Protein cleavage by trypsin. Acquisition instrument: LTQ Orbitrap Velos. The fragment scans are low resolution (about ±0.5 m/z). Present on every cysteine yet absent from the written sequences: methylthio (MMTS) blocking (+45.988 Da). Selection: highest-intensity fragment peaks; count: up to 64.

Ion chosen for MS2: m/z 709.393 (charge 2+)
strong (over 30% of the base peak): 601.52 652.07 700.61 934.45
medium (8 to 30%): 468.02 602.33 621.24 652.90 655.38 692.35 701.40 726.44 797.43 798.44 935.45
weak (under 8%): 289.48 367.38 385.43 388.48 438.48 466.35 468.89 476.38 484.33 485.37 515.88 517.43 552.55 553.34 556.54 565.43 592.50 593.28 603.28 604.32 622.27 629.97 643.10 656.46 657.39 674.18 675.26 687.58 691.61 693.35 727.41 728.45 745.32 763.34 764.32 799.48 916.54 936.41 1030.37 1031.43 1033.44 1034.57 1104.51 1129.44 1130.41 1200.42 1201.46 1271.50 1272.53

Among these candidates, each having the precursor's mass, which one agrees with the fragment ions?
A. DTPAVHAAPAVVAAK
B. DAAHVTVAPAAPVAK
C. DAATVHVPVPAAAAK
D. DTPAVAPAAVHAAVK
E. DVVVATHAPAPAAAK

A
b and y ions matched in the spectrum: 26 for A, 5 for B, 6 for C, 15 for D and 12 for E.

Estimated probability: 99%
Identified fragments:
| m/z | ion |
|---|---|
| 655.38 | y7 |
| 726.44 | y8 |
| 797.43 | y9 |
| 934.45 | y10 |
| 468.02 | y10++ |
| 1033.44 | y11 |
| 517.43 | y11++ |
| 601.52 | y13++ |
| 652.07 | y14++ |
| 484.33 | b5 |
| 621.24 | b6 |
| 692.35 | b7 |
| 763.34 | b8 |
| 1030.37 | b11 |
| 565.43 | b12++ |
| 674.18 | b7-H2O |
| 700.61 | precursor-H2O++ |
| 485.37 | b5 iso1 |
| 622.27 | b6 iso1 |
| 656.46 | y7 iso1 |
| 675.26 | b7-H2O iso1 |
| 693.35 | b7 iso1 |
| 727.41 | y8 iso1 |
| 764.32 | b8 iso1 |
| 798.44 | y9 iso1 |
| 935.45 | y10 iso1 |
| 1031.43 | b11 iso1 |
| 1034.57 | y11 iso1 |